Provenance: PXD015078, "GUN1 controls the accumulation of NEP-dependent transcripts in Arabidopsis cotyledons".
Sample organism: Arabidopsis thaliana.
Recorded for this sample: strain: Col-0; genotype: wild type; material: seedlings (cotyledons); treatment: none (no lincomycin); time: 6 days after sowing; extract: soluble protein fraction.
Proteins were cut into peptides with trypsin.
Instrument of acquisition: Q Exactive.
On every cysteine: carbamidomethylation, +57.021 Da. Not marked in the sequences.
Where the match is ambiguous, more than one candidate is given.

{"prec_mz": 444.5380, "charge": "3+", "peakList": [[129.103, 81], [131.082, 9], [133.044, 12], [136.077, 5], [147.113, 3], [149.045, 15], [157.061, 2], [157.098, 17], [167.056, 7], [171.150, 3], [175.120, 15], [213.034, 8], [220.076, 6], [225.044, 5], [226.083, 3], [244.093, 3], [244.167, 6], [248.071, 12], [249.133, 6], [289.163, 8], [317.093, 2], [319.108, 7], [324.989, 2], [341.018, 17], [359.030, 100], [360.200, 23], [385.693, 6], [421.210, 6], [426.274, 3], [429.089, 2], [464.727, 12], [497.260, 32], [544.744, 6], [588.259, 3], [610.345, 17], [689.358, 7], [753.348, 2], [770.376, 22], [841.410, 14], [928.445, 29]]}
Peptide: GVSCSACLHANR - 99%
Modifications: only the fixed ones | Elemental formula: C51H86N20O18S2 | Precursor error: +3.8 ppm | Share of listed intensity explained: 62% | Backbone bonds with an ion: 10 of 11 | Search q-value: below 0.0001 | Observed mass: 1330.592 Da | Order taken from the database: G1-V2
Annotation:
- 175.12: y1
- 289.16: y2
- 360.20: y3
- 497.26: y4
- 249.13: y4++
- 610.35: y5
- 770.38: y6
- 385.69: y6++
- 841.41: y7
- 421.21: y7++
- 928.45: y8
- 464.73: y8++
- 544.74: y9++
- 588.26: y10++
- 157.10: b2
- 753.35: y6-NH3
- 129.10: a2
- 220.08: internal SC-CO
- 248.07: internal SC
- 319.11: internal CSA
- 133.04: immonium C(cam)